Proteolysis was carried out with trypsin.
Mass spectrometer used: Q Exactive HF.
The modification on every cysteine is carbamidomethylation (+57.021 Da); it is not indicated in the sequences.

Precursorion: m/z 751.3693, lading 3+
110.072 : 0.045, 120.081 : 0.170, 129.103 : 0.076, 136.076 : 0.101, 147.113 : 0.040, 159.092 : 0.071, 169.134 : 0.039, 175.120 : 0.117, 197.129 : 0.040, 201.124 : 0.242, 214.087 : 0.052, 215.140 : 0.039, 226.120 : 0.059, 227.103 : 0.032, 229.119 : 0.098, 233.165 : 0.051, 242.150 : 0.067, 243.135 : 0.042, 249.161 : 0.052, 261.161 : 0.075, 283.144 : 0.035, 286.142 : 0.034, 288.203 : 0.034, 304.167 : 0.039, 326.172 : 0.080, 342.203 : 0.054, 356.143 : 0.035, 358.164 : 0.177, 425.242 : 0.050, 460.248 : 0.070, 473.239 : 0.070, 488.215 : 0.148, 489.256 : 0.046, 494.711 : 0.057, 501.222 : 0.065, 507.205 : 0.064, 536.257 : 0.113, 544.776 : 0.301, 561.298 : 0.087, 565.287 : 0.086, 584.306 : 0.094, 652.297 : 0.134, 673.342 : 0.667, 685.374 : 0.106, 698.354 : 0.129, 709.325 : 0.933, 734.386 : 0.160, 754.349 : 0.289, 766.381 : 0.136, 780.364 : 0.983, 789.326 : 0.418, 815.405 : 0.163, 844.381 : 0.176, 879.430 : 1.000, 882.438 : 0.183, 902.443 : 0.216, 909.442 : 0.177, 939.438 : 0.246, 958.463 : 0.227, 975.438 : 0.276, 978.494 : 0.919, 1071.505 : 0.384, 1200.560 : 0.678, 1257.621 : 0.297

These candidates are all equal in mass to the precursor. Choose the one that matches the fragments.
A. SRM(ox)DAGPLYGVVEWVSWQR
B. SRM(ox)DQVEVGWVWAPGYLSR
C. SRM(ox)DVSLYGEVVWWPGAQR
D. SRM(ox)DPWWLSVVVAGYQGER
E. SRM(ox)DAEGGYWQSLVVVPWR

Answer: D
Tally of matched b and y ions: 4 for A, 3 for B, 1 for C, 10 for D and 1 for E.

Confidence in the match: confident, 99%
Annotation:
  879.430 y8
  780.364 y7
  709.325 y6
  978.494 y9
  789.326 b6
  201.124 internal-LS
  882.438 b15++
  488.215 b7++
  652.297 y5
  175.120 y1
  136.076 immonium Y
  159.092 immonium W
  304.167 y2